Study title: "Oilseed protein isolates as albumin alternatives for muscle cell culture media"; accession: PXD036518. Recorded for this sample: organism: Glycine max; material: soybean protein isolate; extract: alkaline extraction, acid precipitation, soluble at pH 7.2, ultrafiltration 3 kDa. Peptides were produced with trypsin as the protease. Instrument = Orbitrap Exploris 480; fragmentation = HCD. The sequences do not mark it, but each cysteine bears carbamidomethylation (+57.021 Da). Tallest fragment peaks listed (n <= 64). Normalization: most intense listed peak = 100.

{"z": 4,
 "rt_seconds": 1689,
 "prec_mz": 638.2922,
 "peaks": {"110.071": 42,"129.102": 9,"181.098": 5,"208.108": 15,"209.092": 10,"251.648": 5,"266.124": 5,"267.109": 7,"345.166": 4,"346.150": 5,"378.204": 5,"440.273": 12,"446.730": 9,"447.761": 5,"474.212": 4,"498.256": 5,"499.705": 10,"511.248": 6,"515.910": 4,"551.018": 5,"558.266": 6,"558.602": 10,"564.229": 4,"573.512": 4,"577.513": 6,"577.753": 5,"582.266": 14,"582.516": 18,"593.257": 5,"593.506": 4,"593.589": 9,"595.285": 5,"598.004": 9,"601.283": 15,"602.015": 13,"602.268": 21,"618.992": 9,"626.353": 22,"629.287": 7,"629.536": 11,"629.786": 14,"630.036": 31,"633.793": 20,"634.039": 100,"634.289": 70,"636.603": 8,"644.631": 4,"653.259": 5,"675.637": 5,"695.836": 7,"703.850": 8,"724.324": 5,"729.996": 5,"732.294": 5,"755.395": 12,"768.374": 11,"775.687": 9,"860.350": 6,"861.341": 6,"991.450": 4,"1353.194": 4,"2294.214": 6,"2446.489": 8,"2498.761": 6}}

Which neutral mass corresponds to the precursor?
Computed: 2549.140 Da. Method: (m/z − 1.00728) × 4.

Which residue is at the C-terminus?
Lysine, K.

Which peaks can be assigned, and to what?
* 440.27 = y3
* 626.35 = y4
* 755.40 = y5
* 378.20 = y5 2+
* 446.73 = y6 2+
* 511.25 = y7 2+
* 703.85 = y10 2+
* 768.37 = y11 2+
* 558.27 = y12 3+
* 601.28 = y13 3+
* 730.00 = y16 3+
* 775.69 = y17 3+
* 129.10 = y1-H2O
* 208.11 = b2-H2O
* 209.09 = b2-NH3
* 345.17 = b3-H2O
* 346.15 = b3-NH3
* 474.21 = b4-NH3
* 602.27 = b5-H2O
* 732.29 = b6-NH3
* 860.35 = b7-H2O
* 861.34 = b7-NH3
* 499.71 = b8-NH3 2+
* 564.23 = b9-NH3 2+
* 633.79 = precursor-H2O 4+
* 634.04 = precursor-NH3 4+
* 266.12 = internal-HQ
* 267.11 = internal-EH
* 110.07 = imm. H
* 558.60 = y12 3+ iso1
* 634.29 = precursor-NH3 4+ iso1

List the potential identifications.
QPHQEEEHEQKEEHEWHRK (99%)